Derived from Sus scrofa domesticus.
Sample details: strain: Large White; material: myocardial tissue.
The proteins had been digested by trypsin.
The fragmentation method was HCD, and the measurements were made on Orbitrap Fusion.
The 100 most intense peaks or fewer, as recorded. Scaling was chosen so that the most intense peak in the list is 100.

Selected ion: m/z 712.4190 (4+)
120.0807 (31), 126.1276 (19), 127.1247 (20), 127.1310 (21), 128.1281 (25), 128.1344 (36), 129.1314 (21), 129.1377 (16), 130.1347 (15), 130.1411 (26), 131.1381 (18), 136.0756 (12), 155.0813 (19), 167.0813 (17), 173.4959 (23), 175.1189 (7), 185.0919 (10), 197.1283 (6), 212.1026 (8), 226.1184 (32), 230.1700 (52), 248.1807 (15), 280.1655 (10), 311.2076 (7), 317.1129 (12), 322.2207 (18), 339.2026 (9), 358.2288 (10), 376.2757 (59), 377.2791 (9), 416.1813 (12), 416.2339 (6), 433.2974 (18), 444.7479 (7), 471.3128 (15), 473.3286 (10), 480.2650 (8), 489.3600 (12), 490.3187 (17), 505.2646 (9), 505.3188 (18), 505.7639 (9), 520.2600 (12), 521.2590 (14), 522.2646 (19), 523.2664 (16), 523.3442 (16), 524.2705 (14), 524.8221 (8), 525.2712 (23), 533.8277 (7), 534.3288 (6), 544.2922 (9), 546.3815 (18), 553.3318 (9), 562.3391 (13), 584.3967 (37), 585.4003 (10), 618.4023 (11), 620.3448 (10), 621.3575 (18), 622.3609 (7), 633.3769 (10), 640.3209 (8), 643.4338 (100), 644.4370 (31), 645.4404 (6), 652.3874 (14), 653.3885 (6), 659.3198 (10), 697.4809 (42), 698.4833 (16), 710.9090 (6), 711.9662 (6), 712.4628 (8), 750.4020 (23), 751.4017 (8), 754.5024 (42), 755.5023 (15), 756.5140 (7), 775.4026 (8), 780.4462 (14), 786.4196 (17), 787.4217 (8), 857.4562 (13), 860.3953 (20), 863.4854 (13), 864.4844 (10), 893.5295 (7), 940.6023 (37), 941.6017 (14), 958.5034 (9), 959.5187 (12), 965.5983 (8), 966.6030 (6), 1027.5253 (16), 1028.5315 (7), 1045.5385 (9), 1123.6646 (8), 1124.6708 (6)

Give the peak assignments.
* 489.36 = y(2)
* 546.38 = y(3)
* 643.43 = y(4)
* 322.22 = y(4)²⁺
* 940.60 = y(7)
* 358.23 = b(1)
* 471.31 = b(2)
* 584.40 = b(3)
* 697.48 = b(4)
* 754.50 = b(5)
* 965.60 = b(7)
* 1123.66 = b(9)
* 226.12 = PGA internal
* 339.20 = PGAL internal
* 230.17 = whole tag
* 126.13 = reporter
* 127.12 = reporter
* 127.13 = reporter
* 128.13 = reporter
* 128.13 = reporter
* 129.13 = reporter
* 129.14 = reporter
* 130.13 = reporter
* 130.14 = reporter
* 131.14 = reporter
* 585.40 = b(3) iso1
* 644.44 = y(4) iso1
* 645.44 = y(4) iso2
* 698.48 = b(4) iso1
* 755.50 = b(5) iso1
* 941.60 = y(7) iso1
* 966.60 = b(7) iso1
* 1124.67 = b(9) iso1

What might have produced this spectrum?
(tmt)-QILLGPNTGLSGGMPGALPSLPGK(tmt)I (99%)
Another precursor seems to contribute: (tmt)-LEEAGGATSVQIEMNK(tmt), 3+, precursor 712.38. Ions: y(1) 376.28, y(2) 490.32, y(3) 621.36, y(4) 750.40, b(6) 786.42, b(7) 857.46, y(5) 863.49, b(8) 958.50, b(9) 1045.54